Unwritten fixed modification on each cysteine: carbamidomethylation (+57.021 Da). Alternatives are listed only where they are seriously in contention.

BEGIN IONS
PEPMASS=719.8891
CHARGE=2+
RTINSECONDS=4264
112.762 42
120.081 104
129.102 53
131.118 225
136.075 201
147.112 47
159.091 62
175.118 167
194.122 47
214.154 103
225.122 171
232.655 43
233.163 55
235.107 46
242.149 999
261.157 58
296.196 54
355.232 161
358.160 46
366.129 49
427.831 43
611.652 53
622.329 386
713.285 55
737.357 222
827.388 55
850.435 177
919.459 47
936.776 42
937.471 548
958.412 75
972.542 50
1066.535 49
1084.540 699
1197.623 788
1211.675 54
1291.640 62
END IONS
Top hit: IQIFSLDGNYLR (0.99)
Modified residues: none | Formula: C66H103N17O19 | Calculated mass: 1437.7616 Da | Precursor error: +1.4 ppm | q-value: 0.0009 | Observed mass: 1437.764 Da | Stretches of unproven order: I1-Q2, G8-L11
Peak assignments:
m/z 175.12: y1 +R
m/z 622.33: y5
m/z 737.36: y6 +D
m/z 850.44: y7 +L
m/z 937.47: y8 +S
m/z 1084.54: y9 +F
m/z 1197.62: y10 +I
m/z 242.15: b2 +IQ
m/z 355.23: b3 +I
m/z 919.46: y8-H2O
m/z 1066.54: y9-H2O
m/z 225.12: b2-NH3
m/z 214.15: a2
m/z 233.16: int. IF-CO
m/z 235.11: int. FS
m/z 261.16: int. IF
m/z 120.08: immonium F
m/z 136.08: immonium Y

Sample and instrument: Taxonomy: Actinia fragacea. Conditions of this sample: material: nematocysts; extract: SDT buffer protein extract, trypsin digest. Proteolysis: trypsin. Mass spectrometer used: Q Exactive HF.